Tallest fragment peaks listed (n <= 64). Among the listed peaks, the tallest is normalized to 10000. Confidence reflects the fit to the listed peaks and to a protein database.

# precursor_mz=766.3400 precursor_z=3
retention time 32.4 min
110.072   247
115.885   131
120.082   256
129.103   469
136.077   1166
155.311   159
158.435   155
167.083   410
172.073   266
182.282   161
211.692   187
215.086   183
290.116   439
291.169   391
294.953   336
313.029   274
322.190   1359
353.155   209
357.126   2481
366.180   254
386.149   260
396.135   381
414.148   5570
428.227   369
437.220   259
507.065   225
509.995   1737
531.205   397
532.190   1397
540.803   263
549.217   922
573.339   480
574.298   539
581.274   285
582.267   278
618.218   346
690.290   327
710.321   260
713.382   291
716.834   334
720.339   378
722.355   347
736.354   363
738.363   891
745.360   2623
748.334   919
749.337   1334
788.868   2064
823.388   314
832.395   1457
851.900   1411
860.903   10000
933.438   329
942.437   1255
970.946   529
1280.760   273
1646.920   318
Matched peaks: 291.169 (y3 +GSK); 428.227 (y4 +H); 713.382 (y6 +RE); 745.360 (y13(2+)); 788.868 (y14(2+) +S); 832.395 (y15(2+) +S); 860.903 (y16(2+) +G); 942.437 (y17(2+) +Y); 970.946 (y18(2+) +G); 357.126 (b3 +(-17.03)-QMN); 414.148 (b4 +G); 129.103 (y1-H2O); 736.354 (y13-H2O(2+)); 823.388 (y15-H2O(2+)); 851.900 (y16-H2O(2+)); 933.438 (y17-H2O(2+)); 396.135 (b4-H2O); 215.086 (a2); 172.073 (NG internal); 110.072 (imm. H); 120.082 (imm. F); 136.077 (imm. Y)
Candidate peptides: {"(-17.03)-QMNGYGSSPTFSQTDREHGSK": 0.90}
Modifications: cyclisation to pyroglutamate on the N-terminus; Precursor error: +7.3 ppm; Bond coverage: 9 of 20; Protein: Epidermal growth factor receptor kinase substrate 8 (EPS8, Q12929); Residues: 18-38; Measured neutral mass: 2295.998 Da; Residues whose order the peaks leave open: Q1-N3, P9-D15, R16-E17, G19-K21

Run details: Sampled organism(s): Homo sapiens. The experiment used HCD for fragmentation.